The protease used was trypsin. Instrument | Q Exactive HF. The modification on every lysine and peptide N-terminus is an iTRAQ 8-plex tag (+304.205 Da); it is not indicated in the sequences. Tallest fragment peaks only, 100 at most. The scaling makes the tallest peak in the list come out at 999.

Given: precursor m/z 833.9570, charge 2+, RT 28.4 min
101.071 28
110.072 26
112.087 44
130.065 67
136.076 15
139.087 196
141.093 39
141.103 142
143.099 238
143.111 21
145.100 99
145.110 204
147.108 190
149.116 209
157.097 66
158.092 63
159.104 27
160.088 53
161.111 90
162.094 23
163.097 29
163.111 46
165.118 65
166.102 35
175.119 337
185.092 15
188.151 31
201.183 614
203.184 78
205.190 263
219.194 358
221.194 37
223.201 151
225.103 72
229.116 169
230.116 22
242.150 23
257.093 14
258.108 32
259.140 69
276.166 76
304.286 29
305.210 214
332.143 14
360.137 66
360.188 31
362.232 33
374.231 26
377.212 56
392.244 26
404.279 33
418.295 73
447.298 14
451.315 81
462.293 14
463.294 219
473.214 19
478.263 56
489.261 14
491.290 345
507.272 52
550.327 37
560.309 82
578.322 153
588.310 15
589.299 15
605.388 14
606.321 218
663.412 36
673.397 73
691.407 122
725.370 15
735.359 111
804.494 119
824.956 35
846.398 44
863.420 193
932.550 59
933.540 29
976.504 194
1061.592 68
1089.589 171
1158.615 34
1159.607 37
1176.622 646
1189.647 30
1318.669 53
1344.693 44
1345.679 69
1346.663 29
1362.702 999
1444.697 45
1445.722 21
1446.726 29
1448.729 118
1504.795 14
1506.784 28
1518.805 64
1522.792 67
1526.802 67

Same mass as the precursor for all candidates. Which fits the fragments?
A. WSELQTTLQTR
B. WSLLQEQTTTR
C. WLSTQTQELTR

B, sequence WSLLQEQTTTR.

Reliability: 99%
Ion assignments: 101.071 (Imm-Q), 112.087 (Imm-R-NH3), 158.092 (y1-NH3), 175.119 (y1), 259.140 (y2-NH3), 276.166 (y2), 305.210 (whole tag), 360.188 (y3-NH3), 377.212 (y3), 463.294 (a1), 478.263 (y4), 491.290 (b1), 550.327 (a2), 560.309 (b2-H2O), 578.322 (b2), 588.310 (y5-H2O), 589.299 (y5-NH3), 606.321 (y5), 663.412 (a3), 673.397 (b3-H2O), 691.407 (b3), 735.359 (y6), 804.494 (b4), 824.956 (prec-H2O^2), 846.398 (y7-NH3), 863.420 (y7), 932.550 (b5), 976.504 (y8), 1061.592 (b6), 1089.589 (y9), 1158.615 (y10-H2O), 1176.622 (y10), 1189.647 (b7)